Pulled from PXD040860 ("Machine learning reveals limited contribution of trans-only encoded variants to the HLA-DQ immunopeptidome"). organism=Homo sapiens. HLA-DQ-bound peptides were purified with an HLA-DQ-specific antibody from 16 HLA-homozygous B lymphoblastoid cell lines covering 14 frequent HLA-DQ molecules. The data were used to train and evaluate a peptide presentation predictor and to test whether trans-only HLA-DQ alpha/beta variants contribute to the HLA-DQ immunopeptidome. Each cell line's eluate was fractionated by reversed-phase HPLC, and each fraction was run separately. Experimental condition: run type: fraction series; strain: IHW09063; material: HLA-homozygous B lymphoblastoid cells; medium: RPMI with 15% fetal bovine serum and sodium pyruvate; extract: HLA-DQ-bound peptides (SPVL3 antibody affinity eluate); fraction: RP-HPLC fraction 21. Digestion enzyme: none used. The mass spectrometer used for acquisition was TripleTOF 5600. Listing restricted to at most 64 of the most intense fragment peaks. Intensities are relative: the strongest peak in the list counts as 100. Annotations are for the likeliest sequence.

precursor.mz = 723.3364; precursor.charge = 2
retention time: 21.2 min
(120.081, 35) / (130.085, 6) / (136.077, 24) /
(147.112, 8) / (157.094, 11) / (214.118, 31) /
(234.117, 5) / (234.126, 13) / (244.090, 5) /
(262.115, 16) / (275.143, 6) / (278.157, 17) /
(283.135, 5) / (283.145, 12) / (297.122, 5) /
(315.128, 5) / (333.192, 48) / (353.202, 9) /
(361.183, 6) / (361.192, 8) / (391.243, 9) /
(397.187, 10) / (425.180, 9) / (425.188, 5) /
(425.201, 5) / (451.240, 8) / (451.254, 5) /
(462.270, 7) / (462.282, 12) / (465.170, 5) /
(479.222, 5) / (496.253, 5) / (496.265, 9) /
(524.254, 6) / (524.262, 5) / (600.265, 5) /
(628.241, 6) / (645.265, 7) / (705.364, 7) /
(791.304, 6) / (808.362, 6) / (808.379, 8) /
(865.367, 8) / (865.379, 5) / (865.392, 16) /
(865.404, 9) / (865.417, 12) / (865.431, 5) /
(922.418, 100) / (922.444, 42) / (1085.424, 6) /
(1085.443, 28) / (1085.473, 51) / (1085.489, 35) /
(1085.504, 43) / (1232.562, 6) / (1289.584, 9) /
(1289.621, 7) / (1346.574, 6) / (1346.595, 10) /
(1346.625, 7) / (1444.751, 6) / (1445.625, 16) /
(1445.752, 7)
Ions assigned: [(120.081, "imm. F"), (130.085, "y1-NH3"), (136.077, "imm. Y"), (147.112, "y1"), (157.094, "b2"), (214.118, "b3"), (244.090, "internal NE"), (262.115, "internal GGF"), (278.157, "y2"), (297.122, "internal NEA-H2O"), (315.128, "internal NEA"), (333.192, "a4"), (361.183, "b4"), (391.243, "y3"), (425.180, "internal GGFY"), (462.270, "y4"), (496.253, "a5"), (524.254, "b5"), (645.265, "y12++"), (705.364, "y6"), (808.362, "y7"), (865.392, "y8"), (922.418, "y9"), (1085.473, "y10"), (1232.562, "y11"), (1289.584, "y12"), (1346.595, "y13")]
Likeliest peptide: VGGFYGGCNEALMK [0.99]
Calculated monoisotopic mass: 1444.6479 Da
Mass error: +7.1 ppm
Intensity explained: 54%
Cleavages seen: 12 of 13
Neutral mass: 1444.658 Da